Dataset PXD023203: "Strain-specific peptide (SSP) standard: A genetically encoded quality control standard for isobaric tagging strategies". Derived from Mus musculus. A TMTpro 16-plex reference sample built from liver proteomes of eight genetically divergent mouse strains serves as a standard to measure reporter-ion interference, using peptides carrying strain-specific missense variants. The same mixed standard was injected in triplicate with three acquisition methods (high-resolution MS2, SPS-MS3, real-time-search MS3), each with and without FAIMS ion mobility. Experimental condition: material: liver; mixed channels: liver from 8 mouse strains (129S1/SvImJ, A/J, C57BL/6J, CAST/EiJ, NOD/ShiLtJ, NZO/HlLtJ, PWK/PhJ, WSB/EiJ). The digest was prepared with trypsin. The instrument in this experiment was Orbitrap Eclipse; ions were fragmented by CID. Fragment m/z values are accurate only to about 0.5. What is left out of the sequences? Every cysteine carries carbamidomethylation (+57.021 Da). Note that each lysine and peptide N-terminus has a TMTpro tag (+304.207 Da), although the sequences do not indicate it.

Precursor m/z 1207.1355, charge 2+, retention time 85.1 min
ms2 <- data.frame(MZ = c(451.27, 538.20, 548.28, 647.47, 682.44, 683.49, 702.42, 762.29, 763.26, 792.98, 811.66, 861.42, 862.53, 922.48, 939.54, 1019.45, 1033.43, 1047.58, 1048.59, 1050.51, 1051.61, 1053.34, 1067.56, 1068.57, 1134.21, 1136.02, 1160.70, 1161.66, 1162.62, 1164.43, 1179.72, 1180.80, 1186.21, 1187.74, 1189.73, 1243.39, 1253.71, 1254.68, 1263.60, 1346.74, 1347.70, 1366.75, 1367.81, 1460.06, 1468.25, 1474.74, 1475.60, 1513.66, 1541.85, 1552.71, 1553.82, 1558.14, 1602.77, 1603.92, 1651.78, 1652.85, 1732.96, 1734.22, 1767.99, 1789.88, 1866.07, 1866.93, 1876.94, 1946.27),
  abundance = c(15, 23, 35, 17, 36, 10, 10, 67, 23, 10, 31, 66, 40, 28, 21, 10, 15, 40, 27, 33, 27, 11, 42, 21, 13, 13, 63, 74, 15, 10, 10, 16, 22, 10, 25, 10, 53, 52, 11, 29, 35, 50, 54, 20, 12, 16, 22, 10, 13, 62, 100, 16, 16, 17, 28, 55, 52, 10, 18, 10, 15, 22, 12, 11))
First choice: QDVDVWLWQQEGSSK
Reliability: 99%
Matched intensity: 59%; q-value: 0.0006; Protein: 3-hydroxyanthranilate 3,4-dioxygenase (Haao, Q78JT3); Position in protein: 224-238; Taxon: Mus musculus; Observed mass: 2412.256 Da; Stretches of unproven order: Q1-D2, G12-S14
Marked peaks:
451.27  y1
548.28  b2
647.47  b3
682.44  y4
683.49  y4 iso1
762.29  b4
763.26  b4 iso1
811.66  y5
861.42  b5
862.53  b5 iso1
922.48  y6-NH3
939.54  y6
1047.58  b6
1048.59  b6 iso1
1050.51  y7-NH3
1051.61  y7-NH3 iso1
1067.56  y7
1068.57  y7 iso1
1160.70  b7
1253.71  y8
1254.68  y8 iso1
1346.74  b8
1366.75  y9
1367.81  y9 iso1
1474.74  b9
1552.71  y10
1602.77  b10
1603.92  b10 iso1
1651.78  y11
1866.07  y13